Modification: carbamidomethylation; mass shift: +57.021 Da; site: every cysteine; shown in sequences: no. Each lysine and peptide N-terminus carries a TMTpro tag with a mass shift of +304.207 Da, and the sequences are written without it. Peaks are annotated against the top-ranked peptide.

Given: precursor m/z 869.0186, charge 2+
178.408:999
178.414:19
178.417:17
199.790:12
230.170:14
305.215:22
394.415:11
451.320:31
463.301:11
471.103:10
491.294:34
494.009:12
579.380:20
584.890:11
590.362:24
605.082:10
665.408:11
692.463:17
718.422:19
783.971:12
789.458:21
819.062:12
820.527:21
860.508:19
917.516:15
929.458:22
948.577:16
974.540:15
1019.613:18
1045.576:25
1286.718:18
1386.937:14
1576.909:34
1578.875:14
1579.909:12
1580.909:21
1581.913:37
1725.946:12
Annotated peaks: 451.320 [y1 +K]; 579.380 [y2 +Q]; 692.463 [y3 +L]; 820.527 [y5 +GA]; 948.577 [y6 +Q]; 1019.613 [y7 +A]; 491.294 [b1 +W]; 590.362 [b2 +V]; 718.422 [b3 +Q]; 789.458 [b4 +A]; 917.516 [b5 +Q]; 974.540 [b6 +G]; 1045.576 [b7 +A]; 1286.718 [b9 +LQ]; 463.301 [a1]; 860.508 [precursor-NH3++]; 305.215 [whole tag]
Possible peptides:
1) WVQAQGALQK - near certain
Modifications: only the fixed ones | Theoretical neutral mass: 1736.0230 Da | Matched intensity: 21% | Cleavages seen: 9 of 9 | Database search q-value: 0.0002 | Protein: HAUS augmin-like complex subunit 5 (HAUS5, O94927) | Protein's organism: Homo sapiens | Precursor neutral mass: 1736.023 Da

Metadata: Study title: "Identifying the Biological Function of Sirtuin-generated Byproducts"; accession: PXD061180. Source species: Homo sapiens. Recorded for this sample: strain: HCT116; material: cell lysate; extract: soluble fraction after 48-58 °C heat gradient; multiplexed treatments: water control, O-acetyl-ADP-ribose, ADP-ribose, nicotinamide, NAD, AMP (1 mM each). Digestion: trypsin. These are HCD spectra acquired on Orbitrap Fusion Lumos.